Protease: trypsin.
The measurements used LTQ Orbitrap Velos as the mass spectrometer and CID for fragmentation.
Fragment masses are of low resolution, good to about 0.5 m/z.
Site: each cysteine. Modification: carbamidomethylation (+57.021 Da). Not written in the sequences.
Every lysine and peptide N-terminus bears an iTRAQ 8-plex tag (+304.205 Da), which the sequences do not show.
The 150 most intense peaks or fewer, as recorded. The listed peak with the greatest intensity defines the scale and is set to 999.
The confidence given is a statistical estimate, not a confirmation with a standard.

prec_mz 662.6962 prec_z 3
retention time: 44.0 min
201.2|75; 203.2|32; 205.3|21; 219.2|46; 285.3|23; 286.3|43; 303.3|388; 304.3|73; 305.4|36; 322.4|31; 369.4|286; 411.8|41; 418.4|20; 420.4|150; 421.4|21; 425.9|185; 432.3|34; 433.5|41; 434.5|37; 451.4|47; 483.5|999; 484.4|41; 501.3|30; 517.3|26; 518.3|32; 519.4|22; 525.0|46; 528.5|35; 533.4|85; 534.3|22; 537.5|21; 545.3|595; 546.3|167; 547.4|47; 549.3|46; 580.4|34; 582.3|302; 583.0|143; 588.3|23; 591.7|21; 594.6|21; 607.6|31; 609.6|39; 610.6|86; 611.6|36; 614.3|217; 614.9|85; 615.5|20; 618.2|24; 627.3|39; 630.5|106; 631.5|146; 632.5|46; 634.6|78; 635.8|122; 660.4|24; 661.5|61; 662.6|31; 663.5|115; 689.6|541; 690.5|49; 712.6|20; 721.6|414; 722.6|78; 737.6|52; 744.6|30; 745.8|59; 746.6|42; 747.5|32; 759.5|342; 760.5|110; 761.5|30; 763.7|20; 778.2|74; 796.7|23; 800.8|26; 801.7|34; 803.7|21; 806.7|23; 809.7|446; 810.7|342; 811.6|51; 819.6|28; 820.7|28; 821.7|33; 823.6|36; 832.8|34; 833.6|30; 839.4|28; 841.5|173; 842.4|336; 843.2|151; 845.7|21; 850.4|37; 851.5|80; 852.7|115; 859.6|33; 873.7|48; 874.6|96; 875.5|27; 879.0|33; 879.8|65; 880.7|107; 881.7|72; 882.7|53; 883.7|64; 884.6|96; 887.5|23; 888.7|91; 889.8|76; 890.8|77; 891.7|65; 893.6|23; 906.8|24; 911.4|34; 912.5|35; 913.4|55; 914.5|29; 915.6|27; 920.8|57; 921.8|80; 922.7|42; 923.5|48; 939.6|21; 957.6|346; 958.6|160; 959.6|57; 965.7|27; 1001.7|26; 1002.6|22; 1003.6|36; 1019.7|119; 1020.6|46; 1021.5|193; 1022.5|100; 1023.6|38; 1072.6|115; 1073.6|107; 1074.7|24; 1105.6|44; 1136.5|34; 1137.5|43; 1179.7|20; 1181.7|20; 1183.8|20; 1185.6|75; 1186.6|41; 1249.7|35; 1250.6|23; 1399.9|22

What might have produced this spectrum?
* KIDM[Oxidation]DVDIEQR (confidence 99%)

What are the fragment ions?
y2 at 303.3 | b1 2+ at 369.4 | b2 2+ at 425.9 | y3 at 432.3 | b3 2+ at 483.5 | y4 at 545.3 | y4 13C at 546.3 | b5 2+ at 614.3 | y5 at 660.4 | b7 2+ at 721.6 | b1 at 737.6 | y6 at 759.5 | y6 13C at 760.5 | b9 2+ at 842.4 | y7 at 874.6 | y7 13C at 875.5 | b3 at 965.7 | y8 at 1021.5 | y8 13C at 1022.5 | y9 at 1136.5 | y10 at 1249.7 | y10 13C at 1250.6

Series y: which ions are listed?
y2, y3, y4, y5, y6, y7, y8, y9 and y10.

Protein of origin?
Desmoglein 2 (Dsg2, A0A8I6AG90, Rattus norvegicus), residues 857 to 867; the same sequence is also encoded elsewhere (other genes: 1).